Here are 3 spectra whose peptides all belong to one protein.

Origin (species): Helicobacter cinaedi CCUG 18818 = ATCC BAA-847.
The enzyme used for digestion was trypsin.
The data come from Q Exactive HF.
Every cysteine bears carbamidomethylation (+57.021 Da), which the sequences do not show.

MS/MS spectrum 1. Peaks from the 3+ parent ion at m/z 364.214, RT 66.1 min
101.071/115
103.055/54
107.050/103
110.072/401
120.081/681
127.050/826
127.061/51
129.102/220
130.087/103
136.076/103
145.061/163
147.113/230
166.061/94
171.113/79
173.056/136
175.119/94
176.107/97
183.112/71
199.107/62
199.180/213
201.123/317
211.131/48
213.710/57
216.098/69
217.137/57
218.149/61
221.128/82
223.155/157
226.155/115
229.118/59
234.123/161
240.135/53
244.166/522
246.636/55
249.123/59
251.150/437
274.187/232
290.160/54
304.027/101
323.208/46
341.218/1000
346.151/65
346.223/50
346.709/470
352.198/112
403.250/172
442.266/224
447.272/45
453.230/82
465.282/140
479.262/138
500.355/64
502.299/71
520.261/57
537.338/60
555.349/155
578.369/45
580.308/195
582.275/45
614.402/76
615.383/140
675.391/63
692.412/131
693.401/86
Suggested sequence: GDILHLTPPK
P(correct): 99%
Alternative assignments: none in contention
Annotation: imm. H at 110.072, y1-H2O at 129.102, y1-NH3 at 130.087, a2 at 145.061, y1 at 147.113, y3^2 at 171.113, b2 at 173.056, y2-H2O at 226.155, y2 at 244.166, y3-H2O at 323.208, y3 at 341.218, y6^2 at 346.709, internal HLT at 352.198, y7^2 at 403.250, y4 at 442.266, internal LHLT at 465.282, internal DILH at 479.262, y5-H2O at 537.338, y5 at 555.349, y6 at 692.412

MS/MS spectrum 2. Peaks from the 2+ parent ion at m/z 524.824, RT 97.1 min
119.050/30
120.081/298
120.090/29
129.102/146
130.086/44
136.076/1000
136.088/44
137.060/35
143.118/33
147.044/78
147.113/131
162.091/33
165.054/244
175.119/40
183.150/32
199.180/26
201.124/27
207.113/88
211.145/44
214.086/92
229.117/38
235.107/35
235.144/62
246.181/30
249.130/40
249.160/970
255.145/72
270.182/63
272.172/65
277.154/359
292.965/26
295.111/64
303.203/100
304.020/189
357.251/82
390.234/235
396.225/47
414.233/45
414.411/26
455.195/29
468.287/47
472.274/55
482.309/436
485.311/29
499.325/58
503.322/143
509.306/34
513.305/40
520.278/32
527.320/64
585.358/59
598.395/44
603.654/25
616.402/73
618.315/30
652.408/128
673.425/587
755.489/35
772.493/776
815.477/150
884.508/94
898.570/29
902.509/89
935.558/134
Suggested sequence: LYVGLLSGVK
P(correct): 99%
Alternative assignments: none in contention
Annotation: y1-H2O at 129.102, y1-NH3 at 130.086, imm. Y at 136.076, y1 at 147.113, internal LS at 201.124, y2 at 246.181, a2 at 249.160, internal VGL at 270.182, b2 at 277.154, y3 at 303.203, y4 at 390.234, y9^2 at 468.287, y5-H2O at 485.311, y5 at 503.322, y6-H2O at 598.395, y6 at 616.402, y7 at 673.425, y8 at 772.493, y9 at 935.558
Another precursor seems to contribute: FSYGIPIPR [z=2] - y1 at 175.119, b2 at 235.107, y2 at 272.172, b4 at 455.195, y4 at 482.309, y7 at 815.477, y8 at 902.509

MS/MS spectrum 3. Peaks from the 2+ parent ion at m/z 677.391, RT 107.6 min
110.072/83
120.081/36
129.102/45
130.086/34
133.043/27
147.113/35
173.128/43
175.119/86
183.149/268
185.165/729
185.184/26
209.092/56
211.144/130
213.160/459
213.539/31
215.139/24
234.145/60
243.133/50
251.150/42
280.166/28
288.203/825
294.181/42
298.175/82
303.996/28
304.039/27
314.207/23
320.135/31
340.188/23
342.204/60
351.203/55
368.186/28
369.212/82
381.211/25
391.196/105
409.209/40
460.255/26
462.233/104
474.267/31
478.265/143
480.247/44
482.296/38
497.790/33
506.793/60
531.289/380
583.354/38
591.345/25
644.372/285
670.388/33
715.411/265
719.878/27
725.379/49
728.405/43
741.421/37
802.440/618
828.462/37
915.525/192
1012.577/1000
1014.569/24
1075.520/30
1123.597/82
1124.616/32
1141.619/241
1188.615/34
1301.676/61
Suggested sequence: VIEPLSAIGADIR
P(correct): 99%
Alternative assignments: none in contention
Annotation: y1 at 175.119, internal PL-CO at 183.149, a2 at 185.165, internal PL at 211.144, b2 at 213.160, internal IE-CO at 215.139, internal IE at 243.133, internal PLS-H2O at 280.166, y2 at 288.203, internal PLS at 298.175, a3 at 314.207, internal IEP at 340.188, b3 at 342.204, internal PLSA at 369.212, y4 at 474.267, internal PLSAI at 482.296, y10-H2O^2 at 497.790, y10^2 at 506.793, y5 at 531.289, y6 at 644.372, y7 at 715.411, y8 at 802.440, y9 at 915.525, y10 at 1012.577, y11 at 1141.619

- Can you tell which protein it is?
  3-phosphoshikimate 1-carboxyvinyltransferase (aroA, A0AAI8MMA3).

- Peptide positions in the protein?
  GDILHLTPPK (69-78), LYVGLLSGVK (99-108), VIEPLSAIGADIR (127-139).

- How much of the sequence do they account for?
  Coverage 8% (33/437 residues).